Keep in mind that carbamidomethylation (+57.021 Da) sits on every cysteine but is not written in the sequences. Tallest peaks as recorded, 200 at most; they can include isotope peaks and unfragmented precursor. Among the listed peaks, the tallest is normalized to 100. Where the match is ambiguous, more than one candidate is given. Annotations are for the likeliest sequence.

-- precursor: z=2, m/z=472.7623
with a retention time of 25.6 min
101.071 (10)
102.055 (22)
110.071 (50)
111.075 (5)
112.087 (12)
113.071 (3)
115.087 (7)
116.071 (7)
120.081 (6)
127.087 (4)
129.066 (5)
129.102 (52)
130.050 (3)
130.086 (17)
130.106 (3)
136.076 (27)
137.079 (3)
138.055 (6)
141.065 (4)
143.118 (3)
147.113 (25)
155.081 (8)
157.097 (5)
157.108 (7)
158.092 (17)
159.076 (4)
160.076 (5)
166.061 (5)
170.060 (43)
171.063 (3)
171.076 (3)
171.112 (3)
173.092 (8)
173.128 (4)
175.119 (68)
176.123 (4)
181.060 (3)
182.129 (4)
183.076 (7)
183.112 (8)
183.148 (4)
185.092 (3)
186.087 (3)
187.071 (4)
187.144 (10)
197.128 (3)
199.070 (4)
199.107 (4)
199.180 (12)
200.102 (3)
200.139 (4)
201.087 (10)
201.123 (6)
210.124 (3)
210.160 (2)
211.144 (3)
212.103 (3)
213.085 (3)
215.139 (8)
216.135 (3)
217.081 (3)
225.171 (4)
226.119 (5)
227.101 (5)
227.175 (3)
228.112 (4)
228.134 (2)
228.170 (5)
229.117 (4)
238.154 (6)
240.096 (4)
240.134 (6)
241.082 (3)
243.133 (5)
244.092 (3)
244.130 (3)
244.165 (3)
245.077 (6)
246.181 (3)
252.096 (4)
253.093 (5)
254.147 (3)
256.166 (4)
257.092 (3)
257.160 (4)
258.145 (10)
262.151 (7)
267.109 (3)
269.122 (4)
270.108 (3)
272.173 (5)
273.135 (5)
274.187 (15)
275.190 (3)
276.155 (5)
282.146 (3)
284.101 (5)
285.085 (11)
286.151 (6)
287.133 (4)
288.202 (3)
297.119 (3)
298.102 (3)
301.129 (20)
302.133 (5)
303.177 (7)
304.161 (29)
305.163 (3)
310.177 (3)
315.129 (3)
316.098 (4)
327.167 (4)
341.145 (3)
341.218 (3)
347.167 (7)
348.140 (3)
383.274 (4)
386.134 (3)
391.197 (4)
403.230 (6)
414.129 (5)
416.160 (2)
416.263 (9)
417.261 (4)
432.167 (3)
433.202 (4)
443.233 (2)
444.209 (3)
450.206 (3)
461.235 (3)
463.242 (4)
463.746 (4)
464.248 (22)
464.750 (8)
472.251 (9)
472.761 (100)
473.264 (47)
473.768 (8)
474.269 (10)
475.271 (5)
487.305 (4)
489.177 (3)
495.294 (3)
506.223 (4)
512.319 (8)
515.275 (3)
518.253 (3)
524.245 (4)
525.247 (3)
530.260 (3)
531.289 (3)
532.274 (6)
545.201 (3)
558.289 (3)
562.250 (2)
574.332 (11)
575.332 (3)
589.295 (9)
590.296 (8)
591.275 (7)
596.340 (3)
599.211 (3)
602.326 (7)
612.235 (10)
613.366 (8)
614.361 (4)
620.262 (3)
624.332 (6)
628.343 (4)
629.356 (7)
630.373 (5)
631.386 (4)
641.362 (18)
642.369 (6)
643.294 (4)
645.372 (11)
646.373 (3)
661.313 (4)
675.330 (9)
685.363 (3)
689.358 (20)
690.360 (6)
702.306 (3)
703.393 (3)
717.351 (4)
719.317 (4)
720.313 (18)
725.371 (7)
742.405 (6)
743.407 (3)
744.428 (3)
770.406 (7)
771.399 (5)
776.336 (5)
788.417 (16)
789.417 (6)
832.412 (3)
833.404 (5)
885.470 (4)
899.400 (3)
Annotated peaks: 472.761 p(2+), 175.119 y1, 473.264 p(2+) 13C, 304.161 y2, 464.248 p-17(2+), 102.055 Imm-E, 641.362 b5, 158.092 y1-17, 788.417 y6, 112.087 Imm-R-17, 675.330 y5, 473.768 p(2+) 13C2, 464.750 p-17(2+) 13C, 613.366 a5, 512.319 b4, 770.406 b6, 157.108 y1-18, 742.405 a6, 642.369 b5 13C, 789.417 y6 13C, 624.332 b5-17, 286.151 y2-18, 433.202 y3, 383.274 b3, 287.133 y2-17, 176.123 y1 13C, 743.407 a6 13C, 495.294 b4-17, 305.163 y2 13C, 562.250 y4
Best candidate: RLLEEER, possible; else RILEEER, possible
Neutral mass: 943.510 Da

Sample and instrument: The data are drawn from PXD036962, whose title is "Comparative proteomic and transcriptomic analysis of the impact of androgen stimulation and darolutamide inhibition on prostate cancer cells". The sample was sourced from Homo sapiens. Androgen-sensitive VCaP prostate cancer cells were stimulated with the synthetic androgen R1881 and treated with the AR antagonist darolutamide, and profiled by label-free proteomics at two time points. The study compares protein responses with transcript responses to androgen stimulation and AR inhibition. Recorded for this sample: strain: VCaP; material: prostate cancer cell line. The digest was prepared with trypsin. MS/MS on Q Exactive Plus, fragmentation by HCD.